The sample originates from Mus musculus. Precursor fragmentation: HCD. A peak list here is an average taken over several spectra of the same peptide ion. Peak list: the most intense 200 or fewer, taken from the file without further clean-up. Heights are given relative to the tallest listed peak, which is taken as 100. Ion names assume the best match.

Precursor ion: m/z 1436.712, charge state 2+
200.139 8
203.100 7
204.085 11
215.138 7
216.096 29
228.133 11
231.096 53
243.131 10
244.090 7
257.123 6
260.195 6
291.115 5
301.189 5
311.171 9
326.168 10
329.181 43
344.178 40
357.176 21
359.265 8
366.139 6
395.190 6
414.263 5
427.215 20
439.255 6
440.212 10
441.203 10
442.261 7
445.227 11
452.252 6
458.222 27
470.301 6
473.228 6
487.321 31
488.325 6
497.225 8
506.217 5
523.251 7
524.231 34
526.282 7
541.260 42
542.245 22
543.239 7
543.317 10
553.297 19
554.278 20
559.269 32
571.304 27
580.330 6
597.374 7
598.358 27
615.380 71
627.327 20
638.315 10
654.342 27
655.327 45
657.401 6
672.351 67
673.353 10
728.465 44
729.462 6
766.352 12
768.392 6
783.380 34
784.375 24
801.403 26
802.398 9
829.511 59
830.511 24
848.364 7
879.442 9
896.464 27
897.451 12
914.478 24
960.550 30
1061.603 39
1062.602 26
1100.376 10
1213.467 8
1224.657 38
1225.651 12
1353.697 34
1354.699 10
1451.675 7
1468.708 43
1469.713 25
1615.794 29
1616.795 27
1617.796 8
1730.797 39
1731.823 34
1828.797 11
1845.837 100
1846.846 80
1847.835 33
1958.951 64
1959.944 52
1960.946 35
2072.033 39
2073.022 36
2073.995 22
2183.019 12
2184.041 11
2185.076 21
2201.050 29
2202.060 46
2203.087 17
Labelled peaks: internal NI-CO at 200.139; a2 at 203.100; internal LT at 215.138; internal TN at 216.096; internal NI at 228.133; b2 at 231.096; internal EL at 243.131; internal QQ at 257.123; y2 at 260.195; internal LTN-H2O at 311.171; b3-H2O at 326.168; internal LTN at 329.181; b3 at 344.178; internal NIE at 357.176; y3 at 359.265; b4-H2O at 427.215; internal LTNI at 442.261; b4 at 445.227; internal ELTN at 458.222; y4-NH3 at 470.301; y4 at 487.321; y4 iso1 at 488.325; b5-H2O at 541.260; b5-NH3 at 542.245; b5 at 559.269; y5-NH3 at 598.358; y5 at 615.380; b6-H2O at 654.342; b6-NH3 at 655.327; b6 at 672.351; b6 iso1 at 673.353; y6 at 728.465; y6 iso1 at 729.462; b7-H2O at 783.380; b7-H2O iso1 at 784.375; b7 at 801.403; b7 iso1 at 802.398; y7 at 829.511; y7 iso1 at 830.511; b8-H2O at 896.464; b8-NH3 at 897.451; b8 at 914.478; y8 at 960.550; y9 at 1061.603; y9 iso1 at 1062.602; y10 at 1224.657; y10 iso1 at 1225.651; y11 at 1353.697; y11 iso1 at 1354.699; y12 at 1468.708; y12 iso1 at 1469.713; y13 at 1615.794; y13 iso1 at 1616.795; y13 iso2 at 1617.796; y14 at 1730.797; y14 iso1 at 1731.823; y15-NH3 at 1828.797; y15 at 1845.837; y15 iso1 at 1846.846; y15 iso2 at 1847.835; y16 at 1958.951; y16 iso1 at 1959.944; y16 iso2 at 1960.946; y17 at 2072.033; y17 iso1 at 2073.022; y17 iso2 at 2073.995; y18-H2O at 2183.019; y18-H2O iso1 at 2184.041; y18-H2O iso2 at 2185.076; y18 at 2201.050; y18 iso1 at 2202.060; y18 iso2 at 2203.087
Peptide call: TELTNIELLDDFDEYTMTIQQVIK, probability 0.99
Formula: C127H202N28O45S
Theoretical neutral mass: 2871.4100 Da
Protein: Complement C3 (C3, P01027)
Taxon: Mus musculus
Residues the ladder does not order: T1-E2, I23-K24